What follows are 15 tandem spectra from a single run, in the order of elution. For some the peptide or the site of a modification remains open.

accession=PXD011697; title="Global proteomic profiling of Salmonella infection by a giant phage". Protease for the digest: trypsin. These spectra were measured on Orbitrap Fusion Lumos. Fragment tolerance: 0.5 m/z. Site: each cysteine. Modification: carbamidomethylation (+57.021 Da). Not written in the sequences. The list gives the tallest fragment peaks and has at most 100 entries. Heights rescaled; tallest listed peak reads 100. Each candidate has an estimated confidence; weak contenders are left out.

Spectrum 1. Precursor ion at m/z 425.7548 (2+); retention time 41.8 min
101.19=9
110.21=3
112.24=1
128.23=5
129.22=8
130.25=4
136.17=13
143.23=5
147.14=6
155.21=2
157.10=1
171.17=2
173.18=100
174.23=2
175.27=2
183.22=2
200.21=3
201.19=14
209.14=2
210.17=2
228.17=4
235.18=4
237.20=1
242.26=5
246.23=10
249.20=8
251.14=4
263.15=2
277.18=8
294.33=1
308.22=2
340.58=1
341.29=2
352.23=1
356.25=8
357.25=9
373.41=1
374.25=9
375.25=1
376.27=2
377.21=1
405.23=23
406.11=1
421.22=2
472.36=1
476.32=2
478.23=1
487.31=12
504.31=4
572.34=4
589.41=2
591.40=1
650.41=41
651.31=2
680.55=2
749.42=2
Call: TVYLQVK
Confidence in the match: very high
Alternatives: none found
Share of listed intensity explained: 65%
Ion assignments:
129.22,y(1)-H2O
136.17,Y immonium
147.14,y(1)
173.18,a(2)
201.19,b(2)
228.17,y(2)-H2O
246.23,y(2)
356.25,y(3)-H2O
357.25,y(3)-NH3
374.25,y(3)
375.25,y(3) iso1
487.31,y(4)
650.41,y(5)
651.31,y(5) iso1
749.42,y(6)

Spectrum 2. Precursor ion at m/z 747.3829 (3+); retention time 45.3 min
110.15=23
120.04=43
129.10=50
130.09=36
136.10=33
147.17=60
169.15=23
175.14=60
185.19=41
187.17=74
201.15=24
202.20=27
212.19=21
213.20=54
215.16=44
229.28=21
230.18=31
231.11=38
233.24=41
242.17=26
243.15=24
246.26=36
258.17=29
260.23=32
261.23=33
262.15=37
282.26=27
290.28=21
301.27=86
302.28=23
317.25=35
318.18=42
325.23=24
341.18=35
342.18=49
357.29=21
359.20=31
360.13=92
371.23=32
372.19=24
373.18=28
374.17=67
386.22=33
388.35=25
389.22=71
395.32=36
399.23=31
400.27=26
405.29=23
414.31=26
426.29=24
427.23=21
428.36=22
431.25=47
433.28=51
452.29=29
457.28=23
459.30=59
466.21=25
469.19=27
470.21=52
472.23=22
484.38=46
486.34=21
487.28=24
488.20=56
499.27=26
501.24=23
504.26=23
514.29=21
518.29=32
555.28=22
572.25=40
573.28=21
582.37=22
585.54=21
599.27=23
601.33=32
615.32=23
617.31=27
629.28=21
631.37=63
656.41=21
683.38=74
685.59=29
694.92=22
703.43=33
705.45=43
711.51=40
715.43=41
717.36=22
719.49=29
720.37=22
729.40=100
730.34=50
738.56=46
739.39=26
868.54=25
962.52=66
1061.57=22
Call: no confident match

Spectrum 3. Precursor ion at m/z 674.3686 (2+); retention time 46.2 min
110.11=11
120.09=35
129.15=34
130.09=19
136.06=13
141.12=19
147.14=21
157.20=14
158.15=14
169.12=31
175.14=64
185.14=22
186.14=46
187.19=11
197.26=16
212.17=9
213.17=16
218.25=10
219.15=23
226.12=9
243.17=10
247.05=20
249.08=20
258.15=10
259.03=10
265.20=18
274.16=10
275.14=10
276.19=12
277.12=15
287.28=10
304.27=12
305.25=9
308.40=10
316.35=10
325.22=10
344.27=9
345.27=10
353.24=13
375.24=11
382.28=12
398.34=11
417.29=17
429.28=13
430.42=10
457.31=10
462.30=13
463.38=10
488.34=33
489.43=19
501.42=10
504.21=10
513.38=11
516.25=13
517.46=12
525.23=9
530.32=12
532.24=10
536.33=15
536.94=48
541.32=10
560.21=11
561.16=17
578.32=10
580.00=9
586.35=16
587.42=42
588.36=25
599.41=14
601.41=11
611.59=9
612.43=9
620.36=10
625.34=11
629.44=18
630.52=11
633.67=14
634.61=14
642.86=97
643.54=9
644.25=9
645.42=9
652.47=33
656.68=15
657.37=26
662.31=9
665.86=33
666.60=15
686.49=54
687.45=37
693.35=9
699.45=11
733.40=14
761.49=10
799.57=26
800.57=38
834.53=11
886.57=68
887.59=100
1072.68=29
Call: none found

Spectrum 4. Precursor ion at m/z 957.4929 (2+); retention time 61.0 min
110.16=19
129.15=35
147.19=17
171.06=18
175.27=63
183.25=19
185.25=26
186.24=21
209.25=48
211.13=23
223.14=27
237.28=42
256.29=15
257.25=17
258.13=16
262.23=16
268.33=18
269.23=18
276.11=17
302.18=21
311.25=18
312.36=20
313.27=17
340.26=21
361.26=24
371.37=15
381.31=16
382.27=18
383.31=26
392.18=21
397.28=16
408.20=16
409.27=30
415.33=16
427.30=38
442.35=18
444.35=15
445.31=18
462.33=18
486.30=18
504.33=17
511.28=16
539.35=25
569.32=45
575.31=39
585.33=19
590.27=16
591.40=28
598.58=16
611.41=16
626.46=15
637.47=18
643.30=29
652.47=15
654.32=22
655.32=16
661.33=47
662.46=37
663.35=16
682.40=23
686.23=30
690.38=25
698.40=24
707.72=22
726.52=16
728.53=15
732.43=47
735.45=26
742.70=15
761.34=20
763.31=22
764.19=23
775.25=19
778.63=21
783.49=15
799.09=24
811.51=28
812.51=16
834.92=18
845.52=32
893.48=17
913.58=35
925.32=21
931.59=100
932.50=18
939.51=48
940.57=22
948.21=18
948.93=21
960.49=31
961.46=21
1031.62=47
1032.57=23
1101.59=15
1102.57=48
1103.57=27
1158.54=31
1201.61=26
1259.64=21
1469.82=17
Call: unknown

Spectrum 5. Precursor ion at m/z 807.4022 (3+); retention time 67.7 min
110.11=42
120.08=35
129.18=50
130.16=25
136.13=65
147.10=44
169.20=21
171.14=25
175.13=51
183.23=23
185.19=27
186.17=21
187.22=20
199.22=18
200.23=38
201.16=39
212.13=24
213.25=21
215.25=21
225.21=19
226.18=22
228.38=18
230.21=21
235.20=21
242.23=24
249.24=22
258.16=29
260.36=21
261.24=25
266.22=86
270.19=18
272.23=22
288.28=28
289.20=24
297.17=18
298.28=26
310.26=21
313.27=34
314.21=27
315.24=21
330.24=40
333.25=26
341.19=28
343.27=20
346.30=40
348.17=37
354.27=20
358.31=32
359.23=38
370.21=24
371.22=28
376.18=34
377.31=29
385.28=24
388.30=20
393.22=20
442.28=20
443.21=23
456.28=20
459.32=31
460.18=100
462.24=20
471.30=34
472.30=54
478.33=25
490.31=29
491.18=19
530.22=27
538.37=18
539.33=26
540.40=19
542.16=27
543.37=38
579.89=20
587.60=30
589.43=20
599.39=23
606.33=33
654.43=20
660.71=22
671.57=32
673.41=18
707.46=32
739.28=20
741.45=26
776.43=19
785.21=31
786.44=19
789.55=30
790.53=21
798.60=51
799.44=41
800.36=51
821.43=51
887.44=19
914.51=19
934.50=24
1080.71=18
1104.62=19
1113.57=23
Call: no reliable match

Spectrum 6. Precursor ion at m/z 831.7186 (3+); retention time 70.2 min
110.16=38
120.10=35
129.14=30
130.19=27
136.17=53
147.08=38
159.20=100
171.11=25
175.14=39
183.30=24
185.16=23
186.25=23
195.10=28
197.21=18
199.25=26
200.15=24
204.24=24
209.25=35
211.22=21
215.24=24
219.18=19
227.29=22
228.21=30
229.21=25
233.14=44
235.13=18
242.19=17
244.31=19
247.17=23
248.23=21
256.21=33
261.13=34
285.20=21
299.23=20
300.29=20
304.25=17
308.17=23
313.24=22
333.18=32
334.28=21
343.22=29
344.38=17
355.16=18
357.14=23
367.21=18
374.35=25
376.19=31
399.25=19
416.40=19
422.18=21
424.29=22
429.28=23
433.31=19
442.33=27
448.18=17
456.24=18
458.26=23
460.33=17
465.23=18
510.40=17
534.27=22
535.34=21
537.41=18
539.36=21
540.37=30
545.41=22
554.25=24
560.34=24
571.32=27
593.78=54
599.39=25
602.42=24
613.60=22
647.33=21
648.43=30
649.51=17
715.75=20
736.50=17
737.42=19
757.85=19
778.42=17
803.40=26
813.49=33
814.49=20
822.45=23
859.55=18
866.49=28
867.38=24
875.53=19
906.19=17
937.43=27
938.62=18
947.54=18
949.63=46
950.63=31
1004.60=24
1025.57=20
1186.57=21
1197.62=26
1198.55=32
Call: no confident match

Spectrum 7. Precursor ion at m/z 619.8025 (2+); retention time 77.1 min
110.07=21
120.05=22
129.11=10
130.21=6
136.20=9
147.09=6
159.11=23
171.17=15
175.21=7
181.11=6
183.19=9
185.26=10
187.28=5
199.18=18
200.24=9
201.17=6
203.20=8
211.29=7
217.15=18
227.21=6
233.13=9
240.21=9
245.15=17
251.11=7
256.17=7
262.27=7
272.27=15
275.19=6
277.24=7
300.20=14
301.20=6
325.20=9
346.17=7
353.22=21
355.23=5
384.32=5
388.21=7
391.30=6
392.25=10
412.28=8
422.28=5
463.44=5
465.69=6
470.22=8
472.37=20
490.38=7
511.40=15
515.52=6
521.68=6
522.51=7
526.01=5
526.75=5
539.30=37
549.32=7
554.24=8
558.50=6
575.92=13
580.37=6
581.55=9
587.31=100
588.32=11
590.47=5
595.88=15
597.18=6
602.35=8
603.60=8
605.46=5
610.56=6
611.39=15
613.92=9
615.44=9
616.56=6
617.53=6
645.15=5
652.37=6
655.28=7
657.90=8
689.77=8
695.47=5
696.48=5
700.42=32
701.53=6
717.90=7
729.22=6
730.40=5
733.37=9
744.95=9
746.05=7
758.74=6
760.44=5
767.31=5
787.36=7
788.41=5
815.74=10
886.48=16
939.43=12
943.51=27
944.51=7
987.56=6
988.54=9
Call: unassigned

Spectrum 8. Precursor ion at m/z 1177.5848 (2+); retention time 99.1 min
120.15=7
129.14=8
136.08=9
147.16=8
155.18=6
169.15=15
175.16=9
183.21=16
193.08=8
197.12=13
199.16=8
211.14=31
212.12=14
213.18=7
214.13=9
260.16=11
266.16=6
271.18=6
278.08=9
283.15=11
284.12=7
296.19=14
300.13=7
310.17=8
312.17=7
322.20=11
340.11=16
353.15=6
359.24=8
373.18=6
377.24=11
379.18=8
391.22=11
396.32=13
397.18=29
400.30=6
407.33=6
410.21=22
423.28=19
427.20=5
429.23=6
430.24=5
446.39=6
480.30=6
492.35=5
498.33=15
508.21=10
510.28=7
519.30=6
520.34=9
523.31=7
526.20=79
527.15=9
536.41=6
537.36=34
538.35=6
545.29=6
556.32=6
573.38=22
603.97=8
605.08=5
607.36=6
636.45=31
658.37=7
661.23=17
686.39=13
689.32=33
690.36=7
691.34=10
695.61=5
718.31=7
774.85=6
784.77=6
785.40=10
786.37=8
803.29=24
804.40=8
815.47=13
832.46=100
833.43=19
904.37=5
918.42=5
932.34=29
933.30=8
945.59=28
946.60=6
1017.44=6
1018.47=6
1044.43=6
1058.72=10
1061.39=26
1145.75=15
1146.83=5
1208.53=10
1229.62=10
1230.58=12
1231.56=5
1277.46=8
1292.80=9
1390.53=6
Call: none found

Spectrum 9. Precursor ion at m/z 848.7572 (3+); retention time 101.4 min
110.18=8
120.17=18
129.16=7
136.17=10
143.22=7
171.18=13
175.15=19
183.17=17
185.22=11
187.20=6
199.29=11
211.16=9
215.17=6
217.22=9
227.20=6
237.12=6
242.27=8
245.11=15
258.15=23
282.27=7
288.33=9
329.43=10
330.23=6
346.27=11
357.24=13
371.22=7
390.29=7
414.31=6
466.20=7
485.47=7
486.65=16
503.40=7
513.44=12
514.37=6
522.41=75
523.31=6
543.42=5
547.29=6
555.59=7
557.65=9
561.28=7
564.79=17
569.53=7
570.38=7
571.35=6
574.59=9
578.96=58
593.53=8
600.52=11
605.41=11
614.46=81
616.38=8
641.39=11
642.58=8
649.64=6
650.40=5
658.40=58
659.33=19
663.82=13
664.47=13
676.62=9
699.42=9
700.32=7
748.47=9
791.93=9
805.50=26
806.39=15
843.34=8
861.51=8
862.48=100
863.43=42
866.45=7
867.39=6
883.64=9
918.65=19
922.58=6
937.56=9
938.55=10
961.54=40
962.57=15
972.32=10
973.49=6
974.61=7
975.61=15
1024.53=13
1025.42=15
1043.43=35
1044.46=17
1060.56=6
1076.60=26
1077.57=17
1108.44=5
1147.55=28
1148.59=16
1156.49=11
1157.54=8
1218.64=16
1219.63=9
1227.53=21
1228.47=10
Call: no reliable match

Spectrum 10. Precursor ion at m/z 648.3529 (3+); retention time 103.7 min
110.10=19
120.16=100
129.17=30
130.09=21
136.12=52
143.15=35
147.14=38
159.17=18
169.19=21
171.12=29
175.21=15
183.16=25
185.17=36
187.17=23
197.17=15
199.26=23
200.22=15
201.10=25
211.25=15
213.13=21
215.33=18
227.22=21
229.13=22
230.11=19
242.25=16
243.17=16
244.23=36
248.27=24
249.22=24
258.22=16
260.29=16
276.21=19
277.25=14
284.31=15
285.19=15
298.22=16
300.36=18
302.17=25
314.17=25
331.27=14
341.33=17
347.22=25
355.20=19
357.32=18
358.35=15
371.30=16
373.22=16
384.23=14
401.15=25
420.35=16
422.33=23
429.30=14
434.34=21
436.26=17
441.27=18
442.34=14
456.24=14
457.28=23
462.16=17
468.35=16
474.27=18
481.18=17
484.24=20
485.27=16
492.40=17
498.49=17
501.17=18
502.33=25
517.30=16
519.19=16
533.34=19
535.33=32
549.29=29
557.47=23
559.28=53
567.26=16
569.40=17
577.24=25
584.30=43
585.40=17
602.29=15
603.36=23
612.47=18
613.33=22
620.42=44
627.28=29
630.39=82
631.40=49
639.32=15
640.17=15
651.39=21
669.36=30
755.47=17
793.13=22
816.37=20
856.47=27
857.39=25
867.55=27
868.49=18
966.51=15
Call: unidentified

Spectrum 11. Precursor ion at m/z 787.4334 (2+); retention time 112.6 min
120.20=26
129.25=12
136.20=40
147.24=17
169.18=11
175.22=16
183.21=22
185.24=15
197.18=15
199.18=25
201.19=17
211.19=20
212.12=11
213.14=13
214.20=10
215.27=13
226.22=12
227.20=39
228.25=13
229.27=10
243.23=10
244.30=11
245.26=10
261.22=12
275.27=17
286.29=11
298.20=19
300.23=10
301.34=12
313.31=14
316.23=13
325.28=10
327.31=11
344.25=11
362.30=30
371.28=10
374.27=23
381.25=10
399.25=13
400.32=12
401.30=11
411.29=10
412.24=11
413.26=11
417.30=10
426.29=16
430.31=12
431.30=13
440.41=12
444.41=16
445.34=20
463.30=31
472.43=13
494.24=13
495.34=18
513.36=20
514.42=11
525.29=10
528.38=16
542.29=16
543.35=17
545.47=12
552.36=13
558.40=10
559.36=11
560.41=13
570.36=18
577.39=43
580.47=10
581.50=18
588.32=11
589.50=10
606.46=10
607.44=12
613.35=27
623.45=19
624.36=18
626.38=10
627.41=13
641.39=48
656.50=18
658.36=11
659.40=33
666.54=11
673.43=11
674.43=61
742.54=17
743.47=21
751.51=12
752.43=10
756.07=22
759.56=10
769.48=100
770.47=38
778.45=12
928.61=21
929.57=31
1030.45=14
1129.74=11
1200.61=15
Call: no confident match

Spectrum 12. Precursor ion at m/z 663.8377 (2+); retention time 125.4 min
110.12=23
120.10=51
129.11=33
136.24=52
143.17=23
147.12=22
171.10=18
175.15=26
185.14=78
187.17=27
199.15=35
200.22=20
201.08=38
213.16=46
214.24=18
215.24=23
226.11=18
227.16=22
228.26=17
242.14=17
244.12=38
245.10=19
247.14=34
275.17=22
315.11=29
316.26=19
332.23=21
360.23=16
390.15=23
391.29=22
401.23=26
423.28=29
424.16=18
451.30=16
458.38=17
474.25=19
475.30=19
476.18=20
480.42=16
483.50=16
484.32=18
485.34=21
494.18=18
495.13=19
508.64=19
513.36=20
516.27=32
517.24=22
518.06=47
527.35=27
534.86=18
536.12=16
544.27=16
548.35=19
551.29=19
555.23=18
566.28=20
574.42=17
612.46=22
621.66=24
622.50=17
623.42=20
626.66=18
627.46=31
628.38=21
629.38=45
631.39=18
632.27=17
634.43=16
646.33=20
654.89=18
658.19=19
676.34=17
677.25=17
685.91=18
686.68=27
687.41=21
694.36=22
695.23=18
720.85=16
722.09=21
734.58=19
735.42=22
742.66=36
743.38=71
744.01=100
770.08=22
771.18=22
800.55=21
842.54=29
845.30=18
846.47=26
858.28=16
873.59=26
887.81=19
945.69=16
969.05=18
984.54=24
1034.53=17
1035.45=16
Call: no confident match

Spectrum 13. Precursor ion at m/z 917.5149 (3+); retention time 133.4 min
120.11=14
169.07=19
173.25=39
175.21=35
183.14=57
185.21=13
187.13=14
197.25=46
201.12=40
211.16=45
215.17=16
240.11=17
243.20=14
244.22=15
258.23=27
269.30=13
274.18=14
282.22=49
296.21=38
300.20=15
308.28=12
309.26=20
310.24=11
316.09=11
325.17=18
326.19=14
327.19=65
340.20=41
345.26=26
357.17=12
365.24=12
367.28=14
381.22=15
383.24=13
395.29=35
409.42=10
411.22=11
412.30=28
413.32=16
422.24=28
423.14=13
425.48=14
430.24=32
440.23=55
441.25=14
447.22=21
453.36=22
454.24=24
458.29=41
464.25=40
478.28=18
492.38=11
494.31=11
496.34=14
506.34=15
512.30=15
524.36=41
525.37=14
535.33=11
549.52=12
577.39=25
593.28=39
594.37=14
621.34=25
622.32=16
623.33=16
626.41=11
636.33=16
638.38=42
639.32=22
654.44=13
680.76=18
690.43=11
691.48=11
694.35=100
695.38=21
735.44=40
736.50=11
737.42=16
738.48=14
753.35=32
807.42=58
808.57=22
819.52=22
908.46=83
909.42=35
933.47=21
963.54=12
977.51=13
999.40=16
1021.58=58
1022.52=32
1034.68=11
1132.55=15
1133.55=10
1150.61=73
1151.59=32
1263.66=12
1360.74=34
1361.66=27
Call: no confident match

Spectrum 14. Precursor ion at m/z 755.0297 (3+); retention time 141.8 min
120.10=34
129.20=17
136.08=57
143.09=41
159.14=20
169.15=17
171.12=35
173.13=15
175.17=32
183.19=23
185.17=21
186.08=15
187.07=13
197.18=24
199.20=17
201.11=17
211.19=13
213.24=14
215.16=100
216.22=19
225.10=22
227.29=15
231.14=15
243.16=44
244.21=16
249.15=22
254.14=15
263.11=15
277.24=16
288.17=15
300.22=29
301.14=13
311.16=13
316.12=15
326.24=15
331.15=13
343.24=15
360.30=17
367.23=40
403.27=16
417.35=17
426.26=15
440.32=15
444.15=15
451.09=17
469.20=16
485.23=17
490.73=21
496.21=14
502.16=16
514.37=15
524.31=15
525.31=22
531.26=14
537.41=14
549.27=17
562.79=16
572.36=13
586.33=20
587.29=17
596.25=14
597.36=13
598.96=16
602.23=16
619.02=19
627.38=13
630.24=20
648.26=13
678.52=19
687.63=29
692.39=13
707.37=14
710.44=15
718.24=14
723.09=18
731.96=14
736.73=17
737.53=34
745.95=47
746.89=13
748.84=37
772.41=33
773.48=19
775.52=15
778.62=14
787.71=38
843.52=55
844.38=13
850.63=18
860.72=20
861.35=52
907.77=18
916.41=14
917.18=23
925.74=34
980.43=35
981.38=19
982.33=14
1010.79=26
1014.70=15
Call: unidentified

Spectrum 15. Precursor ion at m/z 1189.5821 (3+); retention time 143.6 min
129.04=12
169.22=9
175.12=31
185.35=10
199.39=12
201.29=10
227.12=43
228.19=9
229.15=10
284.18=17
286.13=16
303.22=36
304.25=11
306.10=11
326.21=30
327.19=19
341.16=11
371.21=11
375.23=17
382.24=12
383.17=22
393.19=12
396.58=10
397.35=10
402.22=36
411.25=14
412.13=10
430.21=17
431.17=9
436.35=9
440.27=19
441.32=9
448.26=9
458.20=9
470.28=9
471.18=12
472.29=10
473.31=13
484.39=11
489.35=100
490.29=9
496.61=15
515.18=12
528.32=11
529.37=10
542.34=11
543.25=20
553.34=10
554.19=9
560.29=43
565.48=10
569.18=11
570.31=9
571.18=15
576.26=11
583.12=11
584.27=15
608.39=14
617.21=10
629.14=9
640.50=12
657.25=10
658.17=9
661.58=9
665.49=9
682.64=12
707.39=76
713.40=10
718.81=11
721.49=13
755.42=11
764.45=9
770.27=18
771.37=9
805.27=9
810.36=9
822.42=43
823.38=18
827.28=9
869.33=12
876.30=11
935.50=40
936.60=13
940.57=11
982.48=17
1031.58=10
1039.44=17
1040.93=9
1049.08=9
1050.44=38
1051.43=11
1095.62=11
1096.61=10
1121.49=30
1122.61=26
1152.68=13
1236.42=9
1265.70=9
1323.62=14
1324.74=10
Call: unknown